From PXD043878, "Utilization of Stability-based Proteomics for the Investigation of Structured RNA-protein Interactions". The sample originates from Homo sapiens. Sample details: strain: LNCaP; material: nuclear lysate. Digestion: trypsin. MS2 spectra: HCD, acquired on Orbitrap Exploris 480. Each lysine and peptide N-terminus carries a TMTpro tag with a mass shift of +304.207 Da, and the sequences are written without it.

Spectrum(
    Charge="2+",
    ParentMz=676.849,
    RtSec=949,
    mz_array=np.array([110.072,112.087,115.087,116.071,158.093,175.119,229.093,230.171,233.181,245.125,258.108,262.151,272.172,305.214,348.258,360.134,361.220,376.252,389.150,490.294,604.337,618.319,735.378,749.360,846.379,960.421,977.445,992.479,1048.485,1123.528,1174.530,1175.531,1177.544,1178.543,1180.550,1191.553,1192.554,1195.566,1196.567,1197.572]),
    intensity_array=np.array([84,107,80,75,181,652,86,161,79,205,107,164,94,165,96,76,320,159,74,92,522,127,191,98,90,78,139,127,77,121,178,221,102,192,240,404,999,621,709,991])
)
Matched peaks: [(175.12, "y(1)"), (604.34, "b(3)"), (361.22, "y(3)"), (245.13, "y(2)-NH3"), (735.38, "b(4)"), (158.09, "y(1)-NH3"), (305.21, "cleaved tag"), (262.15, "y(2)"), (376.25, "b(1)"), (977.45, "y(8)"), (618.32, "y(5)"), (992.48, "b(6)"), (112.09, "imm(R-NH3)"), (749.36, "y(6)"), (348.26, "a(1)"), (490.29, "b(2)"), (846.38, "y(7)-NH3"), (960.42, "y(8)-NH3"), (360.13, "int(NNM)"), (389.15, "int(MQE)")]
Suggested sequence: ANNMQEVSR - 99%
Formula: C48[13C]7H94N16[15N]2O19S
Theoretical neutral mass: 1351.6839 Da
Intensity explained: 39%
Backbone bonds with an ion: 7 of 8
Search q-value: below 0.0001
Protein: Mitochondrial disaggregase (CLPB, Q9H078)
Species: Homo sapiens
Measured neutral mass: 1351.683 Da
Order taken from the database: Q5-E6